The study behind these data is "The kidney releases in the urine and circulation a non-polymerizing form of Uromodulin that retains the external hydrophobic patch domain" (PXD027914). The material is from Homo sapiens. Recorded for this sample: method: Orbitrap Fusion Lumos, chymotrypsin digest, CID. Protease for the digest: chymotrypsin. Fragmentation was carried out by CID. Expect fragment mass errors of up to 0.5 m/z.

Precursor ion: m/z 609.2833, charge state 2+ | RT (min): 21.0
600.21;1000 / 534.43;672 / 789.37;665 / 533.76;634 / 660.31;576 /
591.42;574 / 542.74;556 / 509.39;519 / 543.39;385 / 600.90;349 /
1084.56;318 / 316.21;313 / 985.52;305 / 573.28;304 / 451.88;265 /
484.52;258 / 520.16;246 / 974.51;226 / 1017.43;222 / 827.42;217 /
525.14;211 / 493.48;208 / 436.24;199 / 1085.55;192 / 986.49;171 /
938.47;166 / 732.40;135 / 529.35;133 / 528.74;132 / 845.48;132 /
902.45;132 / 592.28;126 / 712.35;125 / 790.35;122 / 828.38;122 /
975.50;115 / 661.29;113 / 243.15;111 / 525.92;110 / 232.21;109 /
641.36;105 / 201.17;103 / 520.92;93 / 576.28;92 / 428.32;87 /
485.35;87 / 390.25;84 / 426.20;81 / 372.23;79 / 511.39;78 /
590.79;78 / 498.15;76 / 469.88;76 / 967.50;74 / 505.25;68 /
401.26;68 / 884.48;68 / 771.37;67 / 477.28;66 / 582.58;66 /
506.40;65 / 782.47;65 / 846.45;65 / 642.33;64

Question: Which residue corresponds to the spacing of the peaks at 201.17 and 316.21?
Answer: gap=115.04; residue=aspartate (D); residue mass=115.03

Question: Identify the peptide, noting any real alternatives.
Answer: SLDIESHRTC(+57.02) [near certain, 99%]

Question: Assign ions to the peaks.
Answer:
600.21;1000 [precursor-H2O++] / 534.43;672 [unassigned] / 789.37;665 [y(6)] / 533.76;634 [unassigned] / 660.31;576 [y(5)] /
591.42;574 [unassigned] / 542.74;556 [unassigned] / 509.39;519 [y(8)++] / 543.39;385 [unassigned] / 600.90;349 [unassigned] /
1084.56;318 [unassigned] / 316.21;313 [b(3)] / 985.52;305 [unassigned] / 573.28;304 [y(4)] / 451.88;265 [y(7)++] /
484.52;258 [unassigned] / 520.16;246 [unassigned] / 974.51;226 [unassigned] / 1017.43;222 [y(8)] / 827.42;217 [unassigned] /
525.14;211 [unassigned] / 493.48;208 [unassigned] / 436.24;199 [y(3)] / 1085.55;192 [unassigned] / 986.49;171 [unassigned] /
938.47;166 [b(8)] / 732.40;135 [unassigned] / 529.35;133 [unassigned] / 528.74;132 [unassigned] / 845.48;132 [unassigned] /
902.45;132 [y(7)] / 592.28;126 [unassigned] / 712.35;125 [unassigned] / 790.35;122 [y(6) isotope] / 828.38;122 [unassigned] /
975.50;115 [unassigned] / 661.29;113 [y(5) isotope] / 243.15;111 [unassigned] / 525.92;110 [unassigned] / 232.21;109 [unassigned] /
641.36;105 [unassigned] / 201.17;103 [b(2)] / 520.92;93 [unassigned] / 576.28;92 [unassigned] / 428.32;87 [unassigned] /
485.35;87 [unassigned] / 390.25;84 [unassigned] / 426.20;81 [unassigned] / 372.23;79 [unassigned] / 511.39;78 [unassigned] /
590.79;78 [unassigned] / 498.15;76 [unassigned] / 469.88;76 [b(8)++] / 967.50;74 [unassigned] / 505.25;68 [unassigned] /
401.26;68 [a(4)] / 884.48;68 [y(7)-H2O] / 771.37;67 [y(6)-H2O] / 477.28;66 [unassigned] / 582.58;66 [unassigned] /
506.40;65 [unassigned] / 782.47;65 [b(7)] / 846.45;65 [unassigned] / 642.33;64 [unassigned]

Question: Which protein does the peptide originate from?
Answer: Cubilin (CUBN, O60494), residues 2023 to 2032.

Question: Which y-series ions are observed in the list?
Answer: y3, y4, y5, y6, y7 and y8.

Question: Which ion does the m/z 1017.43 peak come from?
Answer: For m/z 1017.43, the assignment is y(8): the last 8 residues (DIESHRTC), charge 1+.